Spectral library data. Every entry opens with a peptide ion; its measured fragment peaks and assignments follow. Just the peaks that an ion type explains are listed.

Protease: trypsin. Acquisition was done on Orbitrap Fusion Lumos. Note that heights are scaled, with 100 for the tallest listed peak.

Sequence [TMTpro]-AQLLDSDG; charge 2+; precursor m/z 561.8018
191.066,11 = y2
203.066,15 = int. DS
229.118,6 = int. LD
260.087,2 = y3-H2O
278.097,3 = y3
300.082,5 = int. DSD-H2O
305.214,5 = tag ion
318.093,2 = int. DSD
342.202,3 = int. LLD
348.257,4 = a1
375.114,2 = y4-H2O
376.251,30 = b1
431.177,1 = int. LDSD
476.315,6 = a2
504.310,100 = b2
589.399,16 = a3
600.367,6 = b3-NH3
617.394,90 = b3
702.482,3 = a4
730.479,13 = b4
845.503,13 = b5
Match confidence: very high

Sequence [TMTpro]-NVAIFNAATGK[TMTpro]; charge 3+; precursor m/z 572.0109
120.080,31 = F immonium
305.215,12 = tag ion
333.155,5 = int. FNA
419.258,11 = b1
451.319,59 = y1
508.342,51 = y2
518.328,32 = b2
589.363,98 = b3
609.389,44 = y3
662.418,7 = y4-H2O
674.452,8 = a4
680.427,18 = y4
702.447,100 = b4
849.523,17 = b5
865.510,4 = y6
963.556,3 = b6
Match confidence: very high

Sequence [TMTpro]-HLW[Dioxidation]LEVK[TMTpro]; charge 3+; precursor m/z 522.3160
110.071,20 = H immonium
221.640,11 = b1^2
278.181,8 = b2^2
304.164,5 = int. LW[Dioxidation]-CO
305.214,14 = tag ion
332.160,6 = int. LW[Dioxidation]
387.216,100 = b3^2
414.278,15 = a1
442.272,70 = b1
443.759,10 = b4^2
451.319,68 = y1
508.279,6 = b5^2
550.387,31 = y2
555.356,15 = b2
661.419,7 = y3-H2O
679.429,20 = y3
745.425,3 = a3
773.424,11 = b3
792.514,8 = y4
886.508,3 = b4
1010.581,3 = y5
1015.555,3 = b5
1114.611,1 = b6
Match confidence: high